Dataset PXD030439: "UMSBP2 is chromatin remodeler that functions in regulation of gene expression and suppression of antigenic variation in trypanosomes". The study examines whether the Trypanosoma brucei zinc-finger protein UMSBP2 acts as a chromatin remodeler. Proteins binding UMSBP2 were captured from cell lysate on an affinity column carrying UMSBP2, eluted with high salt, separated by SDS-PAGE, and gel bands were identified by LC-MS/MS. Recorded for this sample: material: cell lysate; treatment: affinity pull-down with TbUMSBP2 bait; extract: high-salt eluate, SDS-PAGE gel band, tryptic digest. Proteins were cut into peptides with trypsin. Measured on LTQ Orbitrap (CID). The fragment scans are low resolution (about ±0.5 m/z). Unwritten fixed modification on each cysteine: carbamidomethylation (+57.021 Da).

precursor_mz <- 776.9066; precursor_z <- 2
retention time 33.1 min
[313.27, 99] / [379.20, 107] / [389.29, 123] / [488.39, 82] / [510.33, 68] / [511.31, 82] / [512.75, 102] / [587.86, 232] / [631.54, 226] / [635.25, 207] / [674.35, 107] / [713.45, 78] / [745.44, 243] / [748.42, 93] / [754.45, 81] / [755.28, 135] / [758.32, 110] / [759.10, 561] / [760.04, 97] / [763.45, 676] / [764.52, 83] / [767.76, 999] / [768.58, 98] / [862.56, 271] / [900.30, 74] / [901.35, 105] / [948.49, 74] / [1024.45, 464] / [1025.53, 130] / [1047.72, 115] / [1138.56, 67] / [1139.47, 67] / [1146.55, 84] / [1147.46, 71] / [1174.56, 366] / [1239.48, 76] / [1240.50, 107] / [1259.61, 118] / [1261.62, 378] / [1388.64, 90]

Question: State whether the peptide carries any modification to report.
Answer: None.

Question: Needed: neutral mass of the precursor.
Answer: 1551.799 Da = 2 × (m/z − 1.00728).

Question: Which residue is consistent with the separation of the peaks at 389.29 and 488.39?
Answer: The step is 99.10; valine (V) has residue mass 99.07 and matches it.

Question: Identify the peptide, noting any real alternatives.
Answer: QYSPSQVGAFVLEK
Est. probability: 99%

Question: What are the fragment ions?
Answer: 389.29 y3, 488.39 y4, 635.25 y5, 763.45 y7, 862.56 y8, 1174.56 y11, 587.86 y11++, 1261.62 y12, 631.54 y12++, 379.20 b3, 745.44 y7-H2O, 674.35 b6-NH3, 900.30 b9-H2O, 901.35 b9-NH3, 1146.55 b11-H2O, 1259.61 b12-H2O, 1388.64 b13-H2O, 767.76 precursor-H2O++, 764.52 y7 isotope

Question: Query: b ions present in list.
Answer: b3.